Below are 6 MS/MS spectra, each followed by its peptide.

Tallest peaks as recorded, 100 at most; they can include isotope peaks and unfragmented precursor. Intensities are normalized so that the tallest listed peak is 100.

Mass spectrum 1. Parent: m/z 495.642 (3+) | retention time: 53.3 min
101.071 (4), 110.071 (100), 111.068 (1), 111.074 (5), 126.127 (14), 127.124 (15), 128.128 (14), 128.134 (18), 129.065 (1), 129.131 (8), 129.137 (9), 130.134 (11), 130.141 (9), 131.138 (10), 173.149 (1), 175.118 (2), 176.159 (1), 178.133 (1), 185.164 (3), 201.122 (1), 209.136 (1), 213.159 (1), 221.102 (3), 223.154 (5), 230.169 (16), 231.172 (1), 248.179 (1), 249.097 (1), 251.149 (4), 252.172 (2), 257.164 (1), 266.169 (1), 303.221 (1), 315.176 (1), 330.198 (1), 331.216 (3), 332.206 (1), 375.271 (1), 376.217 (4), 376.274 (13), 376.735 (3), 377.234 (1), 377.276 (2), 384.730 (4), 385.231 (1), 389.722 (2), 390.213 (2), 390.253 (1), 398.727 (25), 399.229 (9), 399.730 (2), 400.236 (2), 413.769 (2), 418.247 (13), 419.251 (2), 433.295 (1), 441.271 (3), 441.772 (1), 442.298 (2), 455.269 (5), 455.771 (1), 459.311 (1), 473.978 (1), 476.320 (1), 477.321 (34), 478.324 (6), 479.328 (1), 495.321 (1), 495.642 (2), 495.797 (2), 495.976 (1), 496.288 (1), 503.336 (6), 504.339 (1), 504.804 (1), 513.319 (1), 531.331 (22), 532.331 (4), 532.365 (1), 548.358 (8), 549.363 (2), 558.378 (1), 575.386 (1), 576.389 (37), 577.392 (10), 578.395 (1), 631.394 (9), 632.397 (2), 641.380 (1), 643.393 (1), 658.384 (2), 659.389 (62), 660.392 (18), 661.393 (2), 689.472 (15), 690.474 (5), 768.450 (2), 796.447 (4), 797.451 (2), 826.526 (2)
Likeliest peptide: [+229.1629]-TSLQHLVTK[+229.1629], secure
Molecular formula: C61[13C]8H119N15[15N]2O18; Bond coverage: 8 of 8; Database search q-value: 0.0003
Peak assignments: 110.071 -> H immonium; 659.389 -> b_4+; 576.389 -> y_3+; 477.321 -> y_2+; 398.727 -> b_5++; 531.331 -> b_3+; 128.134 -> reporter ion; 660.392 -> b_4+ M+1; 230.169 -> whole tag; 127.124 -> reporter ion; 689.472 -> y_4+; 126.127 -> reporter ion; 128.128 -> reporter ion; 376.274 -> y_1+; 418.247 -> b_2+; 130.134 -> reporter ion; 577.392 -> y_3+ M+1; 131.138 -> reporter ion; 129.137 -> reporter ion; 130.141 -> reporter ion; 399.229 -> b_5++ M+1; 631.394 -> a_4+; 129.131 -> reporter ion; 478.324 -> y_2+ M+1; 503.336 -> a_3+; 111.074 -> H immonium M+1; 455.269 -> b_6++; 223.154 -> int. HL-CO; 690.474 -> y_4+ M+1; 251.149 -> int. HL; 796.447 -> b_5+; 101.071 -> Q immonium; 532.331 -> b_3+ M+1; 331.216 -> b_1+; 185.164 -> int. LV-CO; 661.393 -> b_4+ M+2; 632.397 -> a_4+ M+1; 413.769 -> y_5++; 390.213 -> b_5-NH3++; 419.251 -> b_2+ M+1; 768.450 -> a_5+; 495.642 -> precursor+++; 377.276 -> y_1+ M+1; 797.451 -> b_5+ M+1; 399.730 -> b_5++ M+2; 826.526 -> y_5+; 389.722 -> b_5-H2O++; 513.319 -> b_3-H2O+; 390.253 -> a_2+; 459.311 -> y_2-H2O+; 578.395 -> y_3+ M+2; 231.172 -> whole tag M+1; 495.976 -> precursor+++ M+1; 558.378 -> y_3-H2O+; 504.339 -> a_3+ M+1; 455.771 -> b_6++ M+1; 213.159 -> int. LV; 641.380 -> b_4-H2O+; 303.221 -> a_1+; 504.804 -> b_7++; 479.328 -> y_2+ M+2; 201.122 -> int. SL

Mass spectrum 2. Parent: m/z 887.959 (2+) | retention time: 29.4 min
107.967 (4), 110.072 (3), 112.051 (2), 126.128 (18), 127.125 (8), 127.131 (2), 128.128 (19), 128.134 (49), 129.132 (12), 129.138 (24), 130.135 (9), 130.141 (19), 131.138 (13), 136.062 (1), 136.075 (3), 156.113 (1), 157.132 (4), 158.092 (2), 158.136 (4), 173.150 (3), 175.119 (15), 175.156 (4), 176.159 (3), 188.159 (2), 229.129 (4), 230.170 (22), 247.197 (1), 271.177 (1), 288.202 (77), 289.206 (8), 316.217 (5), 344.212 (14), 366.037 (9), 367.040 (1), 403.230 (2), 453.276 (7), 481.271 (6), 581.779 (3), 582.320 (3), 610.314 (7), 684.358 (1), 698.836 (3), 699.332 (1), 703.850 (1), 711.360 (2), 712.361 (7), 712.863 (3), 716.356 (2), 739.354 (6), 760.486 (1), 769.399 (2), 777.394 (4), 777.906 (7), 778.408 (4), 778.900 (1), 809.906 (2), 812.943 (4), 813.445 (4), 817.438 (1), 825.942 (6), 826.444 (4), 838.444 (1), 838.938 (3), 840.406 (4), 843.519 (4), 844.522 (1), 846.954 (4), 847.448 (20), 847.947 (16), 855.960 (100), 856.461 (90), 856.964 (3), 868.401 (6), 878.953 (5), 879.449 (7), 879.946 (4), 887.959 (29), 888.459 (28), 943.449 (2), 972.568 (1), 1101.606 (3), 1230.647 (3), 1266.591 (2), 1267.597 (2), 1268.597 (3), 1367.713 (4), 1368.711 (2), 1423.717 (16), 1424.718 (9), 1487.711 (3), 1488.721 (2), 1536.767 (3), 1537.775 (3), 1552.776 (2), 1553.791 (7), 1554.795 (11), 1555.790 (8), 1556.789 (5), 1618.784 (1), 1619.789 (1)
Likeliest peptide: [+229.1629]-NHEEEM[+15.9949]K[+229.1629]DLR, secure
Molecular formula: C68[13C]8H125N19[15N]2O25S; Bond coverage: 9 of 9; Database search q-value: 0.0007
Peak assignments: 855.960 -> precursor-CH4SO++; 856.461 -> precursor-CH4SO++ M+1; 288.202 -> y_2+; 128.134 -> reporter ion; 887.959 -> precursor++; 888.459 -> precursor++ M+1; 129.138 -> reporter ion; 230.170 -> whole tag; 128.128 -> reporter ion; 130.141 -> reporter ion; 126.128 -> reporter ion; 1423.717 -> b_8-CH4SO+; 175.119 -> y_1+; 344.212 -> b_1+; 131.138 -> reporter ion; 129.132 -> reporter ion; 130.135 -> reporter ion; 1424.718 -> b_8-CH4SO+ M+1; 289.206 -> y_2+ M+1; 127.125 -> reporter ion; 610.314 -> b_3+; 453.276 -> a_2+; 879.449 -> precursor-NH3++; 481.271 -> b_2+; 868.401 -> b_5+; 739.354 -> b_4+; 878.953 -> precursor-H2O++; 316.217 -> a_1+; 843.519 -> y_5-CH4SO+; 840.406 -> a_5+; 879.946 -> precursor-NH3++ M+1; 1367.713 -> y_9-CH4SO+; 1230.647 -> y_8-CH4SO+; 582.320 -> a_3+; 1101.606 -> y_7-CH4SO+; 110.072 -> H immonium; 1487.711 -> b_8+; 856.964 -> precursor-CH4SO++ M+2; 1488.721 -> b_8+ M+1; 711.360 -> a_4+; 158.092 -> y_1-NH3+; 403.230 -> y_3+; 127.131 -> reporter ion; 1368.711 -> y_9-CH4SO+ M+1; 716.356 -> y_9++; 684.358 -> y_9-CH4SO++; 760.486 -> y_4+; 844.522 -> y_5-CH4SO+ M+1; 271.177 -> y_2-NH3+; 972.568 -> y_6-CH4SO+

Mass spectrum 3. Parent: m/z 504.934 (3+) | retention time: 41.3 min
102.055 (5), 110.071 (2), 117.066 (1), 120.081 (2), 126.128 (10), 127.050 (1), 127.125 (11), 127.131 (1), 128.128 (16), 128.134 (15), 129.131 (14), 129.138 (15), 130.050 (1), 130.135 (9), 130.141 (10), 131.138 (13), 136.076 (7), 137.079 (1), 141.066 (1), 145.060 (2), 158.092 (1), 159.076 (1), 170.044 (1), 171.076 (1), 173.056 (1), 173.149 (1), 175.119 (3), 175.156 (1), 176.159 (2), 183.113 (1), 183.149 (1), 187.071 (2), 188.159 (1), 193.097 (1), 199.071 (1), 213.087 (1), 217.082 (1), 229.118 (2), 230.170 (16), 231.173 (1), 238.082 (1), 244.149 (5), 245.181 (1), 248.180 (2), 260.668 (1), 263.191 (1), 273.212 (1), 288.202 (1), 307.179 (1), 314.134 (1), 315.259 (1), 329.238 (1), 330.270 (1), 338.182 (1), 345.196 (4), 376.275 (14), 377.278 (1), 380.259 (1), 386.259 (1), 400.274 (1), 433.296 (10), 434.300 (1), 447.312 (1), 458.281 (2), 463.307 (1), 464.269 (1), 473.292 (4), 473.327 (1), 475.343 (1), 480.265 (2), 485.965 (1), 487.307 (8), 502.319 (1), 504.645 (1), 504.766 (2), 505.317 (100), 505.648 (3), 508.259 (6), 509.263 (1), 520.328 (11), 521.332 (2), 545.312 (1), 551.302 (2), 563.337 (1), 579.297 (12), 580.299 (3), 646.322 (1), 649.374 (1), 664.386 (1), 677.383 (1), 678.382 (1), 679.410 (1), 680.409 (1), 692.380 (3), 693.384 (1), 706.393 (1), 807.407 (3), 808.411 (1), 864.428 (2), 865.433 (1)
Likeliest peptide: [+229.1629]-DYALDGESGK[+229.1629], secure
Molecular formula: C60[13C]8H107N13[15N]2O23; Bond coverage: 9 of 9; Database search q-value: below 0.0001
Peak assignments: 230.170 -> whole tag; 128.128 -> reporter ion; 129.138 -> reporter ion; 128.134 -> reporter ion; 376.275 -> y_1+; 129.131 -> reporter ion; 131.138 -> reporter ion; 579.297 -> b_3+; 520.328 -> y_3+; 127.125 -> reporter ion; 130.141 -> reporter ion; 126.128 -> reporter ion; 433.296 -> y_2+; 130.135 -> reporter ion; 136.076 -> Y immonium; 508.259 -> b_2+; 102.055 -> E immonium; 345.196 -> b_1+; 692.380 -> b_4+; 580.299 -> b_3+ M+1; 807.407 -> b_5+; 521.332 -> y_3+ M+1; 187.071 -> int. GE; 551.302 -> a_3+; 480.265 -> a_2+; 145.060 -> int. SG; 864.428 -> b_6+; 229.118 -> int. LD; 509.263 -> b_2+ M+1; 377.278 -> y_1+ M+1; 434.300 -> y_2+ M+1; 217.082 -> int. ES; 231.173 -> whole tag M+1; 159.076 -> int. GE-CO; 808.411 -> b_5+ M+1; 173.056 -> int. DG; 693.384 -> b_4+ M+1; 199.071 -> int. ES-H2O; 260.668 -> y_3++; 664.386 -> a_4+; 706.393 -> y_5+; 649.374 -> y_4+; 127.131 -> reporter ion; 865.433 -> b_6+ M+1; 137.079 -> Y immonium M+1; 127.050 -> int. SG-H2O; 117.066 -> int. SG-CO; 502.319 -> y_3-H2O+

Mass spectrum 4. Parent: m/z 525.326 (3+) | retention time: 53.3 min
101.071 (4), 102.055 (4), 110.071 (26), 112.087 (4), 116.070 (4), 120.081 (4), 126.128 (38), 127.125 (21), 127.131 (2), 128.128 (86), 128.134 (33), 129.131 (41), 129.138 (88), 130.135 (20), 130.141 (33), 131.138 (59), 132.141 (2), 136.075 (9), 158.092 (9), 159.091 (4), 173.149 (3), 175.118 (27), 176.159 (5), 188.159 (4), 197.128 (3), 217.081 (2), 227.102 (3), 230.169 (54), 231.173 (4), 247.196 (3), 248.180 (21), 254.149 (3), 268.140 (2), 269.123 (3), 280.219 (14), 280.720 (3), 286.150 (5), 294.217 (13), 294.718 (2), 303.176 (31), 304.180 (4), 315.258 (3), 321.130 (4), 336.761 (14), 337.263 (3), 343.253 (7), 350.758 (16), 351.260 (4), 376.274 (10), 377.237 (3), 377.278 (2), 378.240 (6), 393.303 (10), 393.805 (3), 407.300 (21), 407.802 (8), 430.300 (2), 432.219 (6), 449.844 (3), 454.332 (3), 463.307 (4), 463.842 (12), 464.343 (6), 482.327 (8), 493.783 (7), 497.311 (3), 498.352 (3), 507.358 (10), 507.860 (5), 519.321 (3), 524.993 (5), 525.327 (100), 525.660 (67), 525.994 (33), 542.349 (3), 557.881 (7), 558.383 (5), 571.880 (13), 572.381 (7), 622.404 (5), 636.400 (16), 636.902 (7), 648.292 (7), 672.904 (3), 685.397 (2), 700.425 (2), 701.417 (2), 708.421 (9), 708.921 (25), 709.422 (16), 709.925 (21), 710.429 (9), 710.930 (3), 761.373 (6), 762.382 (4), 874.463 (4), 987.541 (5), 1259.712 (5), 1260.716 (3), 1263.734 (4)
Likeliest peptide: [+229.1629]-K[+229.1629]LLLSEEQR, secure
Molecular formula: C64[13C]8H126N16[15N]2O20; Bond coverage: 8 of 8; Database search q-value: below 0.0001
Peak assignments: 525.327 -> precursor+++; 129.138 -> reporter ion; 128.128 -> reporter ion; 525.660 -> precursor+++ M+1; 131.138 -> reporter ion; 230.169 -> whole tag; 129.131 -> reporter ion; 126.128 -> reporter ion; 128.134 -> reporter ion; 130.141 -> reporter ion; 525.994 -> precursor+++ M+2; 303.176 -> y_2+; 175.118 -> y_1+; 407.300 -> b_3++; 127.125 -> reporter ion; 130.135 -> reporter ion; 636.400 -> b_7++; 350.758 -> b_2++; 571.880 -> b_6++; 294.217 -> b_1++; 463.842 -> b_4++; 507.358 -> b_5++; 158.092 -> y_1-NH3+; 407.802 -> b_3++ M+1; 648.292 -> y_5+; 572.381 -> b_6++ M+1; 636.902 -> b_7++ M+1; 432.219 -> y_3+; 464.343 -> b_4++ M+1; 761.373 -> y_6+; 286.150 -> y_2-NH3+; 507.860 -> b_5++ M+1; 987.541 -> y_8+; 112.087 -> R-NH3 immonium; 304.180 -> y_2+ M+1; 762.382 -> y_6+ M+1; 102.055 -> E immonium; 874.463 -> y_7+; 101.071 -> Q immonium; 231.173 -> whole tag M+1; 351.260 -> b_2++ M+1; 519.321 -> precursor-H2O+++; 498.352 -> b_5-H2O++; 700.425 -> b_8++; 127.131 -> reporter ion; 132.141 -> reporter ion M+1; 294.718 -> b_1++ M+1

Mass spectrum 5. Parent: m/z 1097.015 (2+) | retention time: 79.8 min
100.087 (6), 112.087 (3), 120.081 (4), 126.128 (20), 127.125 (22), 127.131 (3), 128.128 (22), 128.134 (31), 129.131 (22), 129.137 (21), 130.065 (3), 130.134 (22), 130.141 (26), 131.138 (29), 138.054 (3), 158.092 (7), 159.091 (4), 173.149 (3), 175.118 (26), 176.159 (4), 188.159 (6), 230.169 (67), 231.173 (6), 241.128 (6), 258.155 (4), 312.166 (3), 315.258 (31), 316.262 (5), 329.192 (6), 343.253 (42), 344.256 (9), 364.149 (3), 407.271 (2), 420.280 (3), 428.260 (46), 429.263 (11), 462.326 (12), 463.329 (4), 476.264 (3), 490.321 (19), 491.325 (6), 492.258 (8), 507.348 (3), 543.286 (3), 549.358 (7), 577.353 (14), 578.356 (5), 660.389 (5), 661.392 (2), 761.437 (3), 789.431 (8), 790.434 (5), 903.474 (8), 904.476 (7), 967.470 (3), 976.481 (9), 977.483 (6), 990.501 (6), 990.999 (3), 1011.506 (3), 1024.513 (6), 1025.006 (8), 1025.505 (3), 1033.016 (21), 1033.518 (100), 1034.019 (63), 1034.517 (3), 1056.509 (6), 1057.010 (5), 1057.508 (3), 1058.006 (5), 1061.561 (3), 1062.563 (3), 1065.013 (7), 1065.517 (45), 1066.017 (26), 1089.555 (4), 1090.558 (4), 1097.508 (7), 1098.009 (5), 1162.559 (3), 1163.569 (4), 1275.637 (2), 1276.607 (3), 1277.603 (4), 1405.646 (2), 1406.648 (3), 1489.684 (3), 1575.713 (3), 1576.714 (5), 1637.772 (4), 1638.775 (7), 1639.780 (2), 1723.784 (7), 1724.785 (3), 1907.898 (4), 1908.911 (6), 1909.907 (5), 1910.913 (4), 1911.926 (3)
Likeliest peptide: [+229.1629]-LFSM[+15.9949]ENWGGATFDVAM[+15.9949]R, secure
Molecular formula: C94[13C]4H146N23[15N]O29S2; Bond coverage: 6 of 16; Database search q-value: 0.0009
Peak assignments: 230.169 -> whole tag; 428.260 -> y_4-CH4SO+; 343.253 -> b_1+; 315.258 -> a_1+; 128.134 -> reporter ion; 131.138 -> reporter ion; 130.141 -> reporter ion; 175.118 -> y_1+; 127.125 -> reporter ion; 128.128 -> reporter ion; 129.131 -> reporter ion; 130.134 -> reporter ion; 129.137 -> reporter ion; 126.128 -> reporter ion; 490.321 -> b_2+; 577.353 -> b_3+; 462.326 -> a_2+; 429.263 -> y_4-CH4SO+ M+1; 976.481 -> y_10-CH4SO+; 344.256 -> b_1+ M+1; 492.258 -> y_4+; 903.474 -> b_6-CH4SO+; 789.431 -> b_5-CH4SO+; 1638.775 -> b_13-CH4SO+ M+1; 1065.013 -> precursor-CH4SO++; 549.358 -> a_3+; 158.092 -> y_1-NH3+; 904.476 -> b_6-CH4SO+ M+1; 231.173 -> whole tag M+1; 329.192 -> y_3-CH4SO+; 977.483 -> y_10-CH4SO+ M+1; 491.325 -> b_2+ M+1; 790.434 -> b_5-CH4SO+ M+1; 660.389 -> b_4-CH4SO+; 316.262 -> a_1+ M+1; 578.356 -> b_3+ M+1; 159.091 -> W immonium; 120.081 -> F immonium; 1277.603 -> y_12-CH4SO+ M+1; 1089.555 -> b_7-CH4SO+; 1637.772 -> b_13-CH4SO+; 1090.558 -> b_7-CH4SO+ M+1; 463.329 -> a_2+ M+1; 258.155 -> y_2-CH4SO+; 1163.569 -> y_11-CH4SO+ M+1; 364.149 -> int. TFD; 1162.559 -> y_11-CH4SO+; 967.470 -> b_6+; 1406.648 -> y_13-CH4SO+ M+1; 112.087 -> R-NH3 immonium; 1276.607 -> y_12-CH4SO+; 543.286 -> y_5-CH4SO+; 127.131 -> reporter ion; 661.392 -> b_4-CH4SO+ M+1; 1405.646 -> y_13-CH4SO+; 1639.780 -> b_13-CH4SO+ M+2

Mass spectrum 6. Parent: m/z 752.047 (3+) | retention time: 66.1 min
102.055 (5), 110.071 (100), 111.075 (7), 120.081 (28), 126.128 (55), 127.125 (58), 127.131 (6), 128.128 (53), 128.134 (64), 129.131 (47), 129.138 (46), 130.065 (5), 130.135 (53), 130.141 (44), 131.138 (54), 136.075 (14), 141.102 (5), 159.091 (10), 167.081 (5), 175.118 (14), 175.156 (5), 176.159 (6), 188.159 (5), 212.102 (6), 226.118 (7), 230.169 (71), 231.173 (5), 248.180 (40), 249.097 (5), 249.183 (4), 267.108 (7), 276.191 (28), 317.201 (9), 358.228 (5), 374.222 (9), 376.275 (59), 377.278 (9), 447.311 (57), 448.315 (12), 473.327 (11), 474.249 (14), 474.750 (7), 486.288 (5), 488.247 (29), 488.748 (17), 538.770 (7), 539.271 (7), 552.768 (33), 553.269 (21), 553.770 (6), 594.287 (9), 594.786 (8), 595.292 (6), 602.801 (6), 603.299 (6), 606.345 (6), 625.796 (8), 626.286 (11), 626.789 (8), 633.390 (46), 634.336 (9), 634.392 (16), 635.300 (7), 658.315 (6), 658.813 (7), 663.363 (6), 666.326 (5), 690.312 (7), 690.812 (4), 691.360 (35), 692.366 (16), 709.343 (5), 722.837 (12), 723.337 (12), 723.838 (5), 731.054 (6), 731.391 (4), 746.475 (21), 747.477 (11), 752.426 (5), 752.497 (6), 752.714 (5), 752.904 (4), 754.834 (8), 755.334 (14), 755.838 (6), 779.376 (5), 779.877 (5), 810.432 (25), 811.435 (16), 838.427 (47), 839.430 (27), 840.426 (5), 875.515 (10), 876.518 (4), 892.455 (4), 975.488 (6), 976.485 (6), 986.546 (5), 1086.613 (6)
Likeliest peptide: [+229.1629]-SGPYGFHEM[+15.9949]QELWAK[+229.1629], secure
Molecular formula: C98[13C]8H154N22[15N]2O28S; Bond coverage: 14 of 14; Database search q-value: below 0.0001
Peak assignments: 110.071 -> H immonium; 230.169 -> whole tag; 128.134 -> reporter ion; 376.275 -> y_1+; 127.125 -> reporter ion; 447.311 -> y_2+; 126.128 -> reporter ion; 131.138 -> reporter ion; 128.128 -> reporter ion; 130.135 -> reporter ion; 838.427 -> b_6+; 129.131 -> reporter ion; 129.138 -> reporter ion; 633.390 -> y_3+; 130.141 -> reporter ion; 691.360 -> b_5+; 552.768 -> b_8++; 488.247 -> b_7++; 120.081 -> F immonium; 839.430 -> b_6+ M+1; 810.432 -> a_6+; 553.269 -> b_8++ M+1; 746.475 -> y_4+; 488.748 -> b_7++ M+1; 811.435 -> a_6+ M+1; 692.366 -> b_5+ M+1; 634.392 -> y_3+ M+1; 136.075 -> Y immonium; 755.334 -> b_11++ M+1; 448.315 -> y_2+ M+1; 626.286 -> b_9++; 747.477 -> y_4+ M+1; 875.515 -> y_5+; 159.091 -> W immonium; 377.278 -> y_1+ M+1; 317.201 -> b_1+; 374.222 -> b_2+; 634.336 -> b_4+; 626.789 -> b_9++ M+1; 754.834 -> b_11++; 111.075 -> H immonium M+1; 267.108 -> int. HE; 690.312 -> b_10++; 606.345 -> a_4+; 553.770 -> b_8++ M+2; 755.838 -> b_11++ M+2; 1086.613 -> y_7-CH4SO+; 595.292 -> y_12+++; 975.488 -> b_7+; 976.485 -> b_7+ M+1; 127.131 -> reporter ion; 663.363 -> a_5+; 249.097 -> int. HE-H2O; 231.173 -> whole tag M+1; 986.546 -> y_6-NH3+; 102.055 -> E immonium; 876.518 -> y_5+ M+1; 690.812 -> b_10++ M+1

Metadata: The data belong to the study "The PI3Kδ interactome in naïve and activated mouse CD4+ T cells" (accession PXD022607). The sample analysed here came from Mus musculus. The protein sample was treated with trypsin for digestion. For these measurements the instrument was Q Exactive Plus and fragmentation was done by HCD.